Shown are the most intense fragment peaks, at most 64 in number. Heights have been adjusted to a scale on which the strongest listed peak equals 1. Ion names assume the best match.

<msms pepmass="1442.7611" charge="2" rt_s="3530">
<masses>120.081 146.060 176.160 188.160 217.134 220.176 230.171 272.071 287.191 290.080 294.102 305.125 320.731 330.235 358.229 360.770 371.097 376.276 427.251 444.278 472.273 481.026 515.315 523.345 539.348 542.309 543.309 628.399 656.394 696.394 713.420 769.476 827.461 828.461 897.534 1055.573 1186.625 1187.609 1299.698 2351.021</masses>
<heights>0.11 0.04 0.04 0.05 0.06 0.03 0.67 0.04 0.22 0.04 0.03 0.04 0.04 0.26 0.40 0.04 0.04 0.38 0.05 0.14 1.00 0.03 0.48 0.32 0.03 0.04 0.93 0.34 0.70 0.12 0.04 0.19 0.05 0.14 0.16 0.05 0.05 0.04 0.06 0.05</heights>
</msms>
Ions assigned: 376.28 [y1 +K[+229.1629]], 523.35 [y2 +F], 713.42 [y3 +W[+3.9949]], 827.46 [y4 +N], 1055.57 [y6 +EV], 287.19 [b1 +[+229.1629]-G], 358.23 [b2 +A], 472.27 [b3 +N], 543.31 [b4 +A], 656.39 [b5 +L], 769.48 [b6 +L], 897.53 [b7 +Q], 1299.70 [b10 +C[+57.0215]EI], 696.39 [y3-NH3], 330.24 [a2], 444.28 [a3], 515.32 [a4], 628.40 [a5], 272.07 [C[+57.0215]E-H2O internal], 290.08 [C[+57.0215]E internal], 305.13 [NW[+3.9949] internal], 120.08 [immonium F], 230.17 [tag ion]
Shortlist:
  [+229.1629]-GANALLQC[+57.0215]EIAGTGPFEVNW[+3.9949]FK[+229.1629] (90%)
Monoisotopic mass: 2883.4995 Da
Error: +2.8 ppm
Cleavages seen: 13 of 21
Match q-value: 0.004
From protein: Titin (Ttn, A2ASS6)
Location: 4733-4754
Organism: Mus musculus

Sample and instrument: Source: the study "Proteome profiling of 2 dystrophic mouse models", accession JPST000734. The biological source of the sample is Mus musculus. Sample details: strain: C57BL/6 background; material: tibialis anterior muscle; health: mixed: healthy and Duchenne muscular dystrophy models; time: 80 weeks of age; multiplexed genotypes: wild type, mdx, mdx52 (3 mice each); fraction: IEF fraction 56. Enzyme used for proteolysis: trypsin. Instrument: Q Exactive; fragmentation: HCD.